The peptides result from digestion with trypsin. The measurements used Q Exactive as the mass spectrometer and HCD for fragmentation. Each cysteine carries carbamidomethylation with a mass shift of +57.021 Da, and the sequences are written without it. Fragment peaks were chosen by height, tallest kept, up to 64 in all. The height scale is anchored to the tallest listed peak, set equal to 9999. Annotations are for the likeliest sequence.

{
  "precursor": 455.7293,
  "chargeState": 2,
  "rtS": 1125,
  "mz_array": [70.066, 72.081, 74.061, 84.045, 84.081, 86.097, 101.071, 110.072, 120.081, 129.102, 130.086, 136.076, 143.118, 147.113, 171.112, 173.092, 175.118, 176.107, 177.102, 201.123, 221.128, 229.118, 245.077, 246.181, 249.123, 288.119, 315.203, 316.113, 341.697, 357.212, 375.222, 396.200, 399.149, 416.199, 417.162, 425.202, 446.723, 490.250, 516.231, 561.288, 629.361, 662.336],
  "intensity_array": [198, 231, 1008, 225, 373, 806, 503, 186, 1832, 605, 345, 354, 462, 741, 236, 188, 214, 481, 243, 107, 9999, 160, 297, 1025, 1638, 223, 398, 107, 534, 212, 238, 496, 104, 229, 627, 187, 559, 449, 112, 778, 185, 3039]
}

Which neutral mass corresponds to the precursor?
Result 909.444 Da; calc: (m/z − 1.00728) × 2.

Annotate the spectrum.
72.081	imm. V
74.061	a_1
84.045	imm. E-18
84.081	imm. K-17
120.081	imm. F
129.102	y_1-18
130.086	y_1-17
147.113	y_1
173.092	int(TA)
201.123	int(EV-28)
221.128	a_2
229.118	int(EV)
245.077	int(DE)
246.181	y_2
249.123	b_2
288.119	int(TAD)
316.113	int(ADE)
357.212	y_3-18
375.222	y_3
396.200	y_7-18^2+
417.162	int(TADE)
446.723	precursor-18^2+
490.250	y_4
561.288	y_5
662.336	y_6

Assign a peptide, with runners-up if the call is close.
1. TFTADEVK - 99%

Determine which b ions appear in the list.
b2.

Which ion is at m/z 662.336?
The signal at m/z 662.336 is annotated y_6: the last 6 residues (TADEVK), charge 1+.

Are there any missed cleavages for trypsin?
The peptide contains none.